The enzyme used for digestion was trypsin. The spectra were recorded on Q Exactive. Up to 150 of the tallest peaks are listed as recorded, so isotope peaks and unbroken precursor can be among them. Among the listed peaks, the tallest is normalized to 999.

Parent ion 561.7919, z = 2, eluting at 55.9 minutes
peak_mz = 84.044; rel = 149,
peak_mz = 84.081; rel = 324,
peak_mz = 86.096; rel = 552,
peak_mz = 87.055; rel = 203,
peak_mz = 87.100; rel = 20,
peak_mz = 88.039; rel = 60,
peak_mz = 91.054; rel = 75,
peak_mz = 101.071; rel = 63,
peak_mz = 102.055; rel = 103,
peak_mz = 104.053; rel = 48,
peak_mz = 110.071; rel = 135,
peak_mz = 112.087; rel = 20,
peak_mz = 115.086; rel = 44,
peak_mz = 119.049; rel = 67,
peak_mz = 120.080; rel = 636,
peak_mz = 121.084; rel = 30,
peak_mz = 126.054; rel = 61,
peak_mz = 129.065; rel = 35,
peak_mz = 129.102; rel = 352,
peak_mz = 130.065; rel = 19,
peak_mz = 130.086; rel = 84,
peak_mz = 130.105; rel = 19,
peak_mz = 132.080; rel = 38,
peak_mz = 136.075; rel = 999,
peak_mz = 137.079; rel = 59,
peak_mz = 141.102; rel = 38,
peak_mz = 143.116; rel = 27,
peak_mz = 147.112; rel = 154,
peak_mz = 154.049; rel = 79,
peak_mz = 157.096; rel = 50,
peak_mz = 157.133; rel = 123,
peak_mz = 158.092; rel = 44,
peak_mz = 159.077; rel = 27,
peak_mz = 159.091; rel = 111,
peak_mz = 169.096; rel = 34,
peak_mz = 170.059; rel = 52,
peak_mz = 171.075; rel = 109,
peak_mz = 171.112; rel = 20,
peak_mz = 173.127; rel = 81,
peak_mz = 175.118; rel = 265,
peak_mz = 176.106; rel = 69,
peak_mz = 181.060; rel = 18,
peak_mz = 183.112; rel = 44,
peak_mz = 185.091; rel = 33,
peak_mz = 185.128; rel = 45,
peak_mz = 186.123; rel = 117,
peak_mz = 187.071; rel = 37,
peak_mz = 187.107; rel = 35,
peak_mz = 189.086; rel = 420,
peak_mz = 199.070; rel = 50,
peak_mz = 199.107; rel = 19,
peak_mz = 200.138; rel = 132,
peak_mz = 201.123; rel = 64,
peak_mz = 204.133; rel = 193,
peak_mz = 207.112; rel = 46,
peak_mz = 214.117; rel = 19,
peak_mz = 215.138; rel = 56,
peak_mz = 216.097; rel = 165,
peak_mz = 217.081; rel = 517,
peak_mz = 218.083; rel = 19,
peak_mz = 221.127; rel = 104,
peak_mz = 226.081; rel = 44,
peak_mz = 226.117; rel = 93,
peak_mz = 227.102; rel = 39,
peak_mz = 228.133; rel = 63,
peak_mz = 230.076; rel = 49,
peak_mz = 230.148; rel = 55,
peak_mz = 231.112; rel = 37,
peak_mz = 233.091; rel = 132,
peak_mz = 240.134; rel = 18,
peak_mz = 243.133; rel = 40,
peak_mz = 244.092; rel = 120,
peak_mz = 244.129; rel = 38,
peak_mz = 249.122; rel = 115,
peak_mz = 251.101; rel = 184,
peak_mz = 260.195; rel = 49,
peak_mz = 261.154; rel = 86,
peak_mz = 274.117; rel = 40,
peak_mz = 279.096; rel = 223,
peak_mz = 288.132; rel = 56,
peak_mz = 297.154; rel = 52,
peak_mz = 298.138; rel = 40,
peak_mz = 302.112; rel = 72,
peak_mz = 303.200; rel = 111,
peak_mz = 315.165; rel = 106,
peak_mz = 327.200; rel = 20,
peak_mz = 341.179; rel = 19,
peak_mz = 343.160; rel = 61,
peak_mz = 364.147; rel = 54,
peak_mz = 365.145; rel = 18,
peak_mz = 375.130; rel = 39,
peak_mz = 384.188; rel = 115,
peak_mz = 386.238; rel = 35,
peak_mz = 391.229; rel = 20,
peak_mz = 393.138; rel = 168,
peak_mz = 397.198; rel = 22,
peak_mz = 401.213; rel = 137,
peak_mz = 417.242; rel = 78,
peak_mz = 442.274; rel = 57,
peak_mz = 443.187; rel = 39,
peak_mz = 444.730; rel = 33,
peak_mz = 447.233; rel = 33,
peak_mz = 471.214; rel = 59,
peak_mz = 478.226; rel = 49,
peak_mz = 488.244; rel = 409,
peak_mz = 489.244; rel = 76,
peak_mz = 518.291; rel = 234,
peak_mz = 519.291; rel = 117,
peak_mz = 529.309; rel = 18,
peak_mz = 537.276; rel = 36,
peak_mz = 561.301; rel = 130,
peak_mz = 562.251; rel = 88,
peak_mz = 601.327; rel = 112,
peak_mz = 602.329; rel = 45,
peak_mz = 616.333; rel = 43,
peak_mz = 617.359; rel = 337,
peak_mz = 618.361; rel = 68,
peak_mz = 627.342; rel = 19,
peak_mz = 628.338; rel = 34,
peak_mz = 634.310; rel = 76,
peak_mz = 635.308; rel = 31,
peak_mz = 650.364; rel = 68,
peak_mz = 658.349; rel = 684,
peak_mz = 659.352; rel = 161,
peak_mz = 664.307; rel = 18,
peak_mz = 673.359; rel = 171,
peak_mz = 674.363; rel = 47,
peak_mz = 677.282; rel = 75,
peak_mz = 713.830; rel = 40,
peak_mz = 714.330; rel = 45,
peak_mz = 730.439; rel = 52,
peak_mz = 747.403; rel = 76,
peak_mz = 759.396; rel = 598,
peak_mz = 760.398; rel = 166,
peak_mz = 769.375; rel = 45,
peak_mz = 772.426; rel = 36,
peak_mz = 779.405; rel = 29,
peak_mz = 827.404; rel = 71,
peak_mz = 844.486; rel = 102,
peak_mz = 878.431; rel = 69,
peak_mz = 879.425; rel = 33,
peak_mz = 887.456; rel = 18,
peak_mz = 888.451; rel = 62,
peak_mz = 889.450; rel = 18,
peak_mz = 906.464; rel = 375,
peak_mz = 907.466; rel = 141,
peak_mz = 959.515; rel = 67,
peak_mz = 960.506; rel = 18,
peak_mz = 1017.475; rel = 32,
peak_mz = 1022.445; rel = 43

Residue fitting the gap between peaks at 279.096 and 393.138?
Taking the difference yields 114.042, in agreement with asparagine (N), residue mass 114.043.

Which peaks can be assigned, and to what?
84.081	imm K-NH3
86.096	imm L/I
87.055	imm N
87.100	imm L/I isotope
88.039	imm D
129.102	y1-H2O
130.086	y1-NH3
130.105	y1-H2O isotope
136.075	imm Y
137.079	imm Y isotope
147.112	y1
186.123	y2-H2O
187.107	y2-NH3
204.133	y2
251.101	a2
279.096	b2
297.154	VTN-H2O internal
303.200	y3
315.165	VTN internal
327.200	NIV internal
343.160	DNI internal
365.145	a3
375.130	b3-H2O
393.138	b3
417.242	y4
518.291	y5
519.291	y5 isotope
617.359	y6
618.361	y6 isotope
730.439	y7
844.486	y8
959.515	y9

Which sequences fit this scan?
{"YDNIVTNVGK": "99%"}

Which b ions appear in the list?
b2 and b3.

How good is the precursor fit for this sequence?
The calculated m/z comes out at 561.7931, for an error of -2.2 ppm.

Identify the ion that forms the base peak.
At m/z 136.075 the ion is imm Y, which denotes the immonium ion of tyrosine.